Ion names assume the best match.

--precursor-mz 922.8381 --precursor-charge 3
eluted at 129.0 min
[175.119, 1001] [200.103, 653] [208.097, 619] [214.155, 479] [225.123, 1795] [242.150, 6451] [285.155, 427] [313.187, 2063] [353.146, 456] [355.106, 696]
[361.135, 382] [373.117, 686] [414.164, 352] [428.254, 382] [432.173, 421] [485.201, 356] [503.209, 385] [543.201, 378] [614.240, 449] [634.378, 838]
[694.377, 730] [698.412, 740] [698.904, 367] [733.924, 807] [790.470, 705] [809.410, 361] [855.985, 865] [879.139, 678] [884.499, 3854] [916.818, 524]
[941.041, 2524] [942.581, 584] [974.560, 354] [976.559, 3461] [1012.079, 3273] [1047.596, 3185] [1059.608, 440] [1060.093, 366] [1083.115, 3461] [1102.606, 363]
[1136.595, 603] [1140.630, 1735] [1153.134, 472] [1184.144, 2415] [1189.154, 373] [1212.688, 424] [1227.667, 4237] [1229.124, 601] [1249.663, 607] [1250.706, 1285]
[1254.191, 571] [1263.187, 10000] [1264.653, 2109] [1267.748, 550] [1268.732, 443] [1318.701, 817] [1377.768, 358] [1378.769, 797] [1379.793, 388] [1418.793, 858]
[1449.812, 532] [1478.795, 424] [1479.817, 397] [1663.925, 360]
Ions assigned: 175.119 -> y_1, 200.103 -> int(QA), 214.155 -> a_2, 225.123 -> b_2-NH3, 242.150 -> b_2, 285.155 -> int(AAAA), 313.187 -> b_3, 361.135 -> int(ASSD), 634.378 -> y_11^2+, 698.412 -> y_13^2+, 733.924 -> y_14^2+, 790.470 -> y_15^2+, 855.985 -> y_16^2+, 884.499 -> y_17^2+, 941.041 -> y_18^2+, 942.581 -> y_8, 976.559 -> y_19^2+, 1012.079 -> y_20^2+, 1047.596 -> y_21^2+, 1083.115 -> y_22^2+, 1140.630 -> y_23^2+, 1184.144 -> y_24^2+, 1227.667 -> y_25^2+, 1263.187 -> y_26^2+, 1267.748 -> y_11, 1318.701 -> y_27-NH3^2+, 1378.769 -> y_13-NH3, 1449.812 -> y_14-NH3
ID: IQASSDAAAALGMLAGAPVELNVTALRR
Estimated probability: 0.99
Mods: none | Mass error: +2.4 ppm | Bond coverage: 17 of 27 | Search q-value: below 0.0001

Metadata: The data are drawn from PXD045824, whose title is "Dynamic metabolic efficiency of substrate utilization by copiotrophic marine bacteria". Species in the dataset: Alteromonas macleodii and Ruegeria pomeroyi DSS-3. Recorded for this sample: strain: DSS-3; material: cells; medium: acetate. Proteins were proteolysed with trypsin. The measurements were made on Orbitrap Fusion.